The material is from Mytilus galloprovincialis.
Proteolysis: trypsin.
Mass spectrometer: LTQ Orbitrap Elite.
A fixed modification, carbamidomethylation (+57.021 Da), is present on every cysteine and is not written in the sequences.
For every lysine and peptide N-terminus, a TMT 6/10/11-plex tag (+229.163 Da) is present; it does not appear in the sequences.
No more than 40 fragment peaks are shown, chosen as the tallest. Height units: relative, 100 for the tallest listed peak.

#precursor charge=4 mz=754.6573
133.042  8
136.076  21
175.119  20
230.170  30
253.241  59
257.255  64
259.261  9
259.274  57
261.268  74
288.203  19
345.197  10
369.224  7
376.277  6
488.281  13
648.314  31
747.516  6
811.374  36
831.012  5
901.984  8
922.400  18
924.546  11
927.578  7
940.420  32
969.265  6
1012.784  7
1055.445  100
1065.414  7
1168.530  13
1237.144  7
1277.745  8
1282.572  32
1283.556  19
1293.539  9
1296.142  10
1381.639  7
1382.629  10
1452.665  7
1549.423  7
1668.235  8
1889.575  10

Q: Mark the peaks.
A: y8 1055.445; y6 811.374; y10 1282.572; y7 940.420; y5 648.314; tag ion 230.170; Imm-Y 136.076; y1 175.119; y2 288.203; y7-H2O 922.400; y9 1168.530; y4 488.281; b10++ 924.546; b1 345.197; Imm-C(cam) 133.042; y12 1452.665; y11 1381.639

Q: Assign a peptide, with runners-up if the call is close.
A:
#1 DLKDKFEAVNIDEYCAELR, very strong, 99%